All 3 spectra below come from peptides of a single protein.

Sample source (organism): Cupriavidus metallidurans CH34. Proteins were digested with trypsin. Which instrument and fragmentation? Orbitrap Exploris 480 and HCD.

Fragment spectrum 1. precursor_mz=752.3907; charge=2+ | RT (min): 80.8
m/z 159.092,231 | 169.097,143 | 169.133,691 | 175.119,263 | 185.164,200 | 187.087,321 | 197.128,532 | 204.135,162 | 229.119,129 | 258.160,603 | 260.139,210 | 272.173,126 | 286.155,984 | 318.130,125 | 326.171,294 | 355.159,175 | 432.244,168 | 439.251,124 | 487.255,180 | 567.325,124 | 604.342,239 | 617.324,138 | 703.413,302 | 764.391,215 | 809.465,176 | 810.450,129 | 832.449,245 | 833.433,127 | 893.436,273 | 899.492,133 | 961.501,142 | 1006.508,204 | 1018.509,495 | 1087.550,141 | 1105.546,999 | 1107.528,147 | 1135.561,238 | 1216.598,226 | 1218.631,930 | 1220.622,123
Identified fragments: y(1)+ 175.119; y(5)+ 604.342; y(6)+ 703.413; y(7)+ 832.449; y(8)+ 961.501; y(9)+ 1018.509; y(10)+ 1105.546; y(11)+ 1218.631; b(2)+ 286.155; b(11)+ 1216.598; y(10)-H2O+ 1087.550; a(2)+ 258.160; int(EV) 229.119; W immonium 159.092
Leading candidate: VWLSGEEVSQTIR, almost certain

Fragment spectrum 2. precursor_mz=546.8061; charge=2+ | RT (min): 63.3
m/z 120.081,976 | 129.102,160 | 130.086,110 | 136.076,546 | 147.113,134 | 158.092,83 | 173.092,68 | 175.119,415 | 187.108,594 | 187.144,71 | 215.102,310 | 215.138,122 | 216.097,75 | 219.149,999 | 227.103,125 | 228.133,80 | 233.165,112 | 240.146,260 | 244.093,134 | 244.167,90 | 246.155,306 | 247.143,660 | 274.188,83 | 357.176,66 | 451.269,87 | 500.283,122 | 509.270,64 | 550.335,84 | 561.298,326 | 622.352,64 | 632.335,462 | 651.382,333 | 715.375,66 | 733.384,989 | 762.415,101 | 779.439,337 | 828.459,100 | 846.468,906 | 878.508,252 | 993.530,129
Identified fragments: y(1)+ 175.119; y(2)+ 246.155; y(5)+ 561.298; y(6)+ 632.335; y(7)+ 733.384; y(8)+ 846.468; y(9)+ 993.530; b(2)+ 247.143; y(1)-NH3+ 158.092; y(7)-H2O+ 715.375; y(8)-H2O+ 828.459; a(2)+ 219.149; int(TA) 173.092; int(SV) 187.108; int(LT-CO) 187.144; int(LT) 215.138; F immonium 120.081
Leading candidate: VFLTASVEAR, almost certain

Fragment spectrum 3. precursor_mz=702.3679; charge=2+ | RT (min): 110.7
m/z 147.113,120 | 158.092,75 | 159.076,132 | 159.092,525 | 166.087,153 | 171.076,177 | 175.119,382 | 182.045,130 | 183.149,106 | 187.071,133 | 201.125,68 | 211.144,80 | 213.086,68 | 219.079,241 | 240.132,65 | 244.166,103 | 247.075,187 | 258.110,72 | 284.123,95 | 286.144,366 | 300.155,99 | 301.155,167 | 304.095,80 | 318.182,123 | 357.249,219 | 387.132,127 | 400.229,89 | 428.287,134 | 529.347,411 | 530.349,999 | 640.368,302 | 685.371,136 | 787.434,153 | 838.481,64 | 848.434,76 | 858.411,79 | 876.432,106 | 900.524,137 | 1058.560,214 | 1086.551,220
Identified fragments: y(1)+ 147.113; y(3)+ 357.249; y(4)+ 428.287; y(6)+ 640.368; y(7)+ 787.434; y(8)+ 900.524; b(2)+ 247.075; b(3)+ 304.095; b(4)-H2O+ 387.132; a(2)+ 219.079; int(PDA) 284.123
Leading candidate: DMGTVIFPDAPLK, almost certain

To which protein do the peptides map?
Cytidylate kinase (cmk, Q1LQG9).

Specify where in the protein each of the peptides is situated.
VWLSGEEVSQTIR (75-87), DMGTVIFPDAPLK (127-139), VFLTASVEAR (140-149).

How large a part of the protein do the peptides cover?
They account for 36 of the protein's 219 residues (16%).